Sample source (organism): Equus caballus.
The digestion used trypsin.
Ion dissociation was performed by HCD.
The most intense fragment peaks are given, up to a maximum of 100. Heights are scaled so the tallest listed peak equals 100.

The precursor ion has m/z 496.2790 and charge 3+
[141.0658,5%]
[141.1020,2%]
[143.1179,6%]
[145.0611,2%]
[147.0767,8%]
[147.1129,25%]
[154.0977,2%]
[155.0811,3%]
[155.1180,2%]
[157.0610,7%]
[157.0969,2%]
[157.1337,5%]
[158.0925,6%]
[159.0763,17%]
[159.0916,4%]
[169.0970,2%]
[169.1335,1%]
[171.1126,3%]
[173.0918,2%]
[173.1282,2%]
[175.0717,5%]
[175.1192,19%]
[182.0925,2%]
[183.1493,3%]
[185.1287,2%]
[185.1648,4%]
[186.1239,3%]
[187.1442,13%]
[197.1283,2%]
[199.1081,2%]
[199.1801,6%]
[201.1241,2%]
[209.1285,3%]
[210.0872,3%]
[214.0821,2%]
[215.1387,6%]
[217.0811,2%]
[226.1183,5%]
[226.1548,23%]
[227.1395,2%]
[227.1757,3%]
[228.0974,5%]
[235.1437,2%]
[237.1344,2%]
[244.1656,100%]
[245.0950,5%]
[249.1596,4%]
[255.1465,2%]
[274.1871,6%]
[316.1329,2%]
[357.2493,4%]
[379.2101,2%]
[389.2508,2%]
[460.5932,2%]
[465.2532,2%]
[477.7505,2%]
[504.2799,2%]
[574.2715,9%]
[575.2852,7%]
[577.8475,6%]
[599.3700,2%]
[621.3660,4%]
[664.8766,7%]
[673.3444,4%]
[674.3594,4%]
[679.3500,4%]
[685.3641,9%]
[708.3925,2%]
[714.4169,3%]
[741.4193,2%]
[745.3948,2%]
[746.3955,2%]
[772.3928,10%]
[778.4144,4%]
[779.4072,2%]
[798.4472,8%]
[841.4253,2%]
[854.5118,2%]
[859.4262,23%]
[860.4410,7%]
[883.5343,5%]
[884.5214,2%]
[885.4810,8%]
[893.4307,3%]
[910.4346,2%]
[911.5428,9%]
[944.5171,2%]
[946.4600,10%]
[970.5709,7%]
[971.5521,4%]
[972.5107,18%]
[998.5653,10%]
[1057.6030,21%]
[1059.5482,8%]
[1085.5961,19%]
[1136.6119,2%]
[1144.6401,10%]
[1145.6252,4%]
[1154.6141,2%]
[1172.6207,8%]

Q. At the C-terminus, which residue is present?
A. K, lysine.

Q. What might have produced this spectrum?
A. ASSSGATRAVEIIPK
Estimated confidence: high

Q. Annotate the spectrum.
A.
b2-H2O 141.0658
y1 147.1129
b2 159.0763
y2-H2O 226.1548
y2-NH3 227.1395
b3-H2O 228.0974
y2 244.1656
y3 357.2493
y11++ 577.8475
y5 599.3700
y12++ 621.3660
y13++ 664.8766
y14++ 708.3925

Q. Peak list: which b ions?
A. b2.

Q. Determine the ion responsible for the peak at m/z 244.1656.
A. At m/z 244.1656: y2, corresponding to the last 2 residues (PK), charge 1+.

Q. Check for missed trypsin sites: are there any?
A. Missed after R8; count 1.

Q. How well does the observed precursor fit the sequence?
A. The theoretical m/z is 496.2790, which gives an error of 0.0 ppm.